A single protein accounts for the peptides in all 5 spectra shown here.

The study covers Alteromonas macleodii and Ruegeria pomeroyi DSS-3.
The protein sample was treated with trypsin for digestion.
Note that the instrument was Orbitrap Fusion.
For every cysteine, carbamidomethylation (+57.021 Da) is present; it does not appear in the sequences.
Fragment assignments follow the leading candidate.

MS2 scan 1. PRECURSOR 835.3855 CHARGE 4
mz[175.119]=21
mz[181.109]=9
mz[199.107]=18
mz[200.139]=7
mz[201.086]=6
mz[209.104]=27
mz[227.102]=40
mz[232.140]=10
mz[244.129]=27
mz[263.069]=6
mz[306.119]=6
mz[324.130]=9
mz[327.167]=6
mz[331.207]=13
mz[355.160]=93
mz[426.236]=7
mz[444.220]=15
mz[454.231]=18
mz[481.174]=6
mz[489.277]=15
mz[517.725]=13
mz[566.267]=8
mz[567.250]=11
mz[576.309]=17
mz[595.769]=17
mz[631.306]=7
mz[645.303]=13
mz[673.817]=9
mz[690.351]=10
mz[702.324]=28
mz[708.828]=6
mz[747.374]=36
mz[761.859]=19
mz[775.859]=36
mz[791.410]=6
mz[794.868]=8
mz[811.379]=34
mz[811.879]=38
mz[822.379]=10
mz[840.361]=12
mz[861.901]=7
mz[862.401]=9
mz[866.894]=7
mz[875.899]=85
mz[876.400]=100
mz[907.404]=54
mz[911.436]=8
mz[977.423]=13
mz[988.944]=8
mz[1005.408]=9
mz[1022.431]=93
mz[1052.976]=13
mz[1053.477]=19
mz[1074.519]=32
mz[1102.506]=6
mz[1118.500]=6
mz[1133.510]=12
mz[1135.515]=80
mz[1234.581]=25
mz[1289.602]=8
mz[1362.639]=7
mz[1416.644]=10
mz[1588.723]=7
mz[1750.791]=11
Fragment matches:
175.119  y1
331.207  y3
489.277  y5
576.309  y6
690.351  y7
747.374  y8
907.404  y9
1022.431  y10
1135.515  y11
1234.581  y12
1362.639  y13
1588.723  y15
794.868  y15++
209.104  b2
324.130  b3
840.361  b8
977.423  b9
517.725  b10++
1133.510  b11
595.769  b12++
1289.602  b13
645.303  b13++
673.817  b14++
702.324  b15++
775.859  b16++
811.379  b17++
1750.791  b18
875.899  b18++
988.944  b20++
1052.976  b21++
1102.506  b22++
1005.408  y10-NH3
306.119  b3-H2O
866.894  b18-H2O++
181.109  a2
199.107  internal EP-CO
201.086  internal AE
227.102  internal EP
355.160  internal PEQ
454.231  internal PEQV
811.879  b17++ iso1
876.400  b18++ iso1
1053.477  b21++ iso1
Peptide call: HADGSWSVHGVGVGGFAEPEQVIDCGNSGTGVR, 0.99

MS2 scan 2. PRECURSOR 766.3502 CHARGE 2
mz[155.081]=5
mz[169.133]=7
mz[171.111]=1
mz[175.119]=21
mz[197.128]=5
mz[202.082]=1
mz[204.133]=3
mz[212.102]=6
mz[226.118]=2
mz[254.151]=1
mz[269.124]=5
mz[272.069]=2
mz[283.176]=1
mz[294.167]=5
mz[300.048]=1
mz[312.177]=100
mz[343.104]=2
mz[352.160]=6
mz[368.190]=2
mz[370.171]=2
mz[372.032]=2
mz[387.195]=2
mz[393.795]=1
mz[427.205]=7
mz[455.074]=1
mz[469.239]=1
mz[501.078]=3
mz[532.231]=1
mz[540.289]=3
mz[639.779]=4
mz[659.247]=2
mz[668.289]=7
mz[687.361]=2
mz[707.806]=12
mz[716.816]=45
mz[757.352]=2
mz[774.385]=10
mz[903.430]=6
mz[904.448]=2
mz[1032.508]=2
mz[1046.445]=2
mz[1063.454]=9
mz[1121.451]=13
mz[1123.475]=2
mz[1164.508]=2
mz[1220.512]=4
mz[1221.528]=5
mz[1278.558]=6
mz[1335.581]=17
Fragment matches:
175.119  y1
312.177  y2
427.205  y3
540.289  y4
687.361  y5
774.385  y6
903.430  y7
1063.454  y8
532.231  y8++
1164.508  y9
1221.528  y10
1278.558  y11
639.779  y11++
1335.581  y12
668.289  y12++
716.816  y13++
197.128  b2
254.151  b3
368.190  b5
469.239  b6
1220.512  b12
294.167  y2-H2O
1046.445  y8-NH3
707.806  y13-H2O++
169.133  a2
757.352  parent-H2O++
155.081  internal PG
212.102  internal PGG
269.124  internal PGGG
370.171  internal PGGGT
Peptide call: VPGGGTCESFLDHR, 0.99

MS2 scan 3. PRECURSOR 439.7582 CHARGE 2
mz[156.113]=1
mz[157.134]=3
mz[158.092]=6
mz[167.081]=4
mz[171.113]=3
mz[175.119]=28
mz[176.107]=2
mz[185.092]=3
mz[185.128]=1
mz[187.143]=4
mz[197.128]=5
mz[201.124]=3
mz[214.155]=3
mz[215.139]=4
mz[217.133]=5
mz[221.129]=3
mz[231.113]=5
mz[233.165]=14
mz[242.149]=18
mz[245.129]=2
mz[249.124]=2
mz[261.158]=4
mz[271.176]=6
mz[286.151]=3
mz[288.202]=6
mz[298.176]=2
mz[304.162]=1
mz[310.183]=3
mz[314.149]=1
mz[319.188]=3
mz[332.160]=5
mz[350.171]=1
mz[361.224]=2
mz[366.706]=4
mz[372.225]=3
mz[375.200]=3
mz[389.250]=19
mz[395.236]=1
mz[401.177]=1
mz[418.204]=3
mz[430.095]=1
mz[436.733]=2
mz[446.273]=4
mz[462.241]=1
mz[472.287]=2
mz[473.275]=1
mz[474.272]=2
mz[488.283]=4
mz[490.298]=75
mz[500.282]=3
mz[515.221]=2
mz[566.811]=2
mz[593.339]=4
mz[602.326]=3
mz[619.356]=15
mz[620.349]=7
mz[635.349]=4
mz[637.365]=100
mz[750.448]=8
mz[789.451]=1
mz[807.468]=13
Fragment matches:
175.119  y1
288.202  y2
389.250  y3
490.298  y4
637.365  y5
319.188  y5++
750.448  y6
807.468  y7
242.149  b3
158.092  y1-NH3
271.176  y2-NH3
372.225  y3-NH3
472.287  y4-H2O
473.275  y4-NH3
619.356  y5-H2O
310.183  y5-H2O++
395.236  y7-H2O++
214.155  a3
171.113  internal GL
187.143  internal TL-CO
197.128  internal TL-H2O
215.139  internal TL
221.129  internal FT-CO
231.113  internal FT-H2O
233.165  internal LF-CO
249.124  internal FT
261.158  internal LF
332.160  internal FTT-H2O
350.171  internal FTT
Peptide call: AGLFTTLR, 0.99

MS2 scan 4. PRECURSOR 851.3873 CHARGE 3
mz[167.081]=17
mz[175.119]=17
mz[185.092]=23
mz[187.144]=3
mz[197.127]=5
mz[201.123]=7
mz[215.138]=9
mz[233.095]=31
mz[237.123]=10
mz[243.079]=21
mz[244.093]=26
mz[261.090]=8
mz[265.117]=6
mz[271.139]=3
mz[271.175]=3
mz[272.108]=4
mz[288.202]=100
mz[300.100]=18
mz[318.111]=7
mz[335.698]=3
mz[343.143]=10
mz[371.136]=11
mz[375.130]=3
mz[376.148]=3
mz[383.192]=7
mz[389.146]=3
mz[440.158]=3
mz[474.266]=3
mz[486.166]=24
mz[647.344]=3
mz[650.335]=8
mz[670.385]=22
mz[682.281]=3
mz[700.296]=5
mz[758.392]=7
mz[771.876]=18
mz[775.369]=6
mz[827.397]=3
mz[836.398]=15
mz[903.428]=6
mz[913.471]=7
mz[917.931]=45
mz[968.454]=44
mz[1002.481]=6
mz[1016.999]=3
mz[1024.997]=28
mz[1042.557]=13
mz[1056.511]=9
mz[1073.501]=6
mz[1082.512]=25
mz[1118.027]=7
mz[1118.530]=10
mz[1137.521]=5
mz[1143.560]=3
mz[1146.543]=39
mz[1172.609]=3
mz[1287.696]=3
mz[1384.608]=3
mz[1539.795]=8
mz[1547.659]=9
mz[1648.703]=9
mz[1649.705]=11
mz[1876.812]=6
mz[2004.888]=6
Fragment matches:
175.119  y1
288.202  y2
474.266  y4
670.385  y6
335.698  y6++
913.471  y9
1143.560  y11
650.335  y12++
771.876  y14++
836.398  y15++
917.931  y16++
968.454  y17++
1024.997  y18++
1082.512  y19++
1118.027  y20++
1146.543  y21++
261.090  b2
318.111  b3
389.146  b4
271.175  y2-NH3
827.397  y15-H2O++
1073.501  y19-H2O++
243.079  b2-H2O
300.100  b3-H2O
371.136  b4-H2O
486.166  b5-H2O
700.296  b7-H2O
233.095  a2
187.144  internal LT-CO
197.127  internal PV
215.138  internal LT
237.123  internal TY-CO
244.093  internal EN
265.117  internal TY
375.130  internal MGAD
383.192  internal GEPV
1118.530  y20++ iso1
Peptide call: EMGADLTYENERTEGGEPVADLR, 0.99

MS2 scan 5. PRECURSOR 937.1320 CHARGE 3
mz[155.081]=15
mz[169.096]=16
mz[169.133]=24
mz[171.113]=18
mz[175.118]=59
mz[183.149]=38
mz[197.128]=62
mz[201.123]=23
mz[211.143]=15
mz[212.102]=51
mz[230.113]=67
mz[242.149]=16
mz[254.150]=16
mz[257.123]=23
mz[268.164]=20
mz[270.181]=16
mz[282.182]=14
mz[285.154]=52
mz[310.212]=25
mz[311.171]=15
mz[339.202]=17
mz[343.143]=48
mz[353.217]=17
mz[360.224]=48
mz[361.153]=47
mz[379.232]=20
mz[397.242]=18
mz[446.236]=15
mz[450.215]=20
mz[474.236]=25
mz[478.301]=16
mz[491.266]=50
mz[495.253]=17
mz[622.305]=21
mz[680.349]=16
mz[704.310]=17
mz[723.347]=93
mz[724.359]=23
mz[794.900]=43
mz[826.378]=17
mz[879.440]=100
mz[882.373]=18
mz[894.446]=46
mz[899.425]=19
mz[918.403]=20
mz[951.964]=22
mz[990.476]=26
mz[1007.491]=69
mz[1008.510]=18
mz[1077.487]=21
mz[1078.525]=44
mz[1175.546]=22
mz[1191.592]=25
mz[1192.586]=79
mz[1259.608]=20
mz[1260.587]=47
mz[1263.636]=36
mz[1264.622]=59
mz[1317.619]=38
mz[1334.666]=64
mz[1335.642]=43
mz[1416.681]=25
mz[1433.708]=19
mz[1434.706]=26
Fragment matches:
360.224  y4
491.266  y5
622.305  y6
723.347  y7
879.440  y9
1007.491  y10
1078.525  y11
1192.586  y12
1263.636  y13
1334.666  y14
1433.708  y15
230.113  b3
361.153  b4
474.236  b5
1077.487  b10
990.476  y10-NH3
495.253  y10-H2O++
1175.546  y12-NH3
1317.619  y14-NH3
1416.681  y15-NH3
212.102  b3-H2O
343.143  b4-H2O
1259.608  b12-H2O
169.133  internal PV-CO
171.113  internal VA
197.128  internal PV
201.123  internal LS
242.149  internal VAA
257.123  internal AAN
270.181  internal VVA
285.154  internal QGV
310.212  internal PVL
397.242  internal PVLS
1434.706  y15 iso1
Peptide call: AASMIDEYPVLSVVAANAQGVTMMGGVK, 0.99

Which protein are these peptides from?
3-phosphoshikimate 1-carboxyvinyltransferase (aroA, Q5LLK7, Ruegeria pomeroyi).

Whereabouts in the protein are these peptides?
HADGSWSVHGVGVGGFAEPEQVIDCGNSGTGVR (73-105), AGLFTTLR (275-282), EMGADLTYENERTEGGEPVADLR (283-305), AASMIDEYPVLSVVAANAQGVTMMGGVK (322-349), VPGGGTCESFLDHR (390-403).

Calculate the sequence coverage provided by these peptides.
The covered part amounts to 106 of 448 residues (24%).